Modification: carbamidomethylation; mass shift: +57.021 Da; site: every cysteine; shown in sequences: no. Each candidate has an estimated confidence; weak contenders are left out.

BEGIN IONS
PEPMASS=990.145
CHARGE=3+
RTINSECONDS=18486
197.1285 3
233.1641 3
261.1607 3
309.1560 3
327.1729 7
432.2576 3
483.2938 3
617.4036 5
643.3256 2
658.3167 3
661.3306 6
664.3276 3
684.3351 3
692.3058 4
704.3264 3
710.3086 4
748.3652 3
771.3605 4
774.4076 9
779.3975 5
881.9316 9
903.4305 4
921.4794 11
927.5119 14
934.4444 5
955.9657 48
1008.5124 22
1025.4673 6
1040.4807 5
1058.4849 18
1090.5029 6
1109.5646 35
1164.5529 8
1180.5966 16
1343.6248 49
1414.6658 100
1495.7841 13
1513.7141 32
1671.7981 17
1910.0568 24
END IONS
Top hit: FLGQGSAYYAPAASAVAM(diox)ATSFLNDEKR
Est. probability: 40%
Marked peaks: 233.1641 (a2), 261.1607 (b2), 432.2576 (y3), 643.3256 (b7-H2O), 661.3306 (b7), 748.3652 (y13-H2O++), 774.4076 (y6), 903.4305 (y26+++), 921.4794 (y7), 955.9657 (y18++), 1008.5124 (y8), 1040.4807 (b10-H2O), 1058.4849 (b10), 1109.5646 (y9), 1180.5966 (y10), 1343.6248 (y11), 1414.6658 (y12), 1513.7141 (y13), 1671.7981 (y15)

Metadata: Organisms in this study: Homo sapiens and Toxoplasma gondii RH. The sample: strain: RH AP2XII-1 mAID / AP2XI-2 mAID; material: infected human foreskin fibroblast cells; genotype: AP2XII-1 and AP2XI-2 conditional double knockdown (auxin-inducible degron); treatment: indole-3-acetic acid (AP2 depletion); time: 48 h; medium: DMEM with 10% fetal bovine serum. Protein digestion was performed with trypsin. Spectra were acquired on Q Exactive HF.